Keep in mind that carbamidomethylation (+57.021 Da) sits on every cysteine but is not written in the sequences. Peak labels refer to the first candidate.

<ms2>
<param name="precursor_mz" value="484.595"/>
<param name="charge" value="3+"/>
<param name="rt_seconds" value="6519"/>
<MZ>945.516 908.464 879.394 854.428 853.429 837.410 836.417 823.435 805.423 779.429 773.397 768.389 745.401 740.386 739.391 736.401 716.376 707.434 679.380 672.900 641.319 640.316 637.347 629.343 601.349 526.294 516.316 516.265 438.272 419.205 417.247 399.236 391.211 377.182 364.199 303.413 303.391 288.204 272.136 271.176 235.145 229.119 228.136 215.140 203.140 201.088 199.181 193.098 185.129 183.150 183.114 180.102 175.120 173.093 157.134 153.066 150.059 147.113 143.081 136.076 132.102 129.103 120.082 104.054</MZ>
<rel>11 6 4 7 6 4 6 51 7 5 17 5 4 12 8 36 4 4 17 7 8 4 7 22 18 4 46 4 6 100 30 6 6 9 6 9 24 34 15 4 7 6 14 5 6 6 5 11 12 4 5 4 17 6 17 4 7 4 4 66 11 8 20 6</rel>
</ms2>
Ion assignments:
419.21: b3
136.08: imm Y
823.44: y7
516.32: y4
736.40: y6
288.20: y2
417.25: y3
629.34: b5
120.08: imm F
601.35: a5
773.40: b7
679.38: y5
175.12: y1
272.14: b2
805.42: y7-H2O
399.24: y3-H2O
229.12: int. VE
391.21: a3
716.38: b6
271.18: y2-NH3
745.40: a7
Peptide call: RDFPLSGYVELR
P(correct): 0.99
Modified residues: none
Explained intensity: 63%
Backbone bonds with an ion: 9 of 11
Protein match: NADH dehydrogenase [ubiquinone] iron-sulfur protein 3, mitochondrial (ND-30, Q9VZU4)
Location: 202-213
Observed mass: 1450.763 Da
Residues the ladder does not order: R1-D2, P4-L5

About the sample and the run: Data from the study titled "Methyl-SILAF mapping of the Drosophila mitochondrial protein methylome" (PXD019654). Organism of origin: Drosophila melanogaster. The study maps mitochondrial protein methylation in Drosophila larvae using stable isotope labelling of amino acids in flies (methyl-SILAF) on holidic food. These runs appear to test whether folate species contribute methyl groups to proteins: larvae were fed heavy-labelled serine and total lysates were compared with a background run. Proteins were proteolysed with trypsin. Note that fragmentation was by HCD.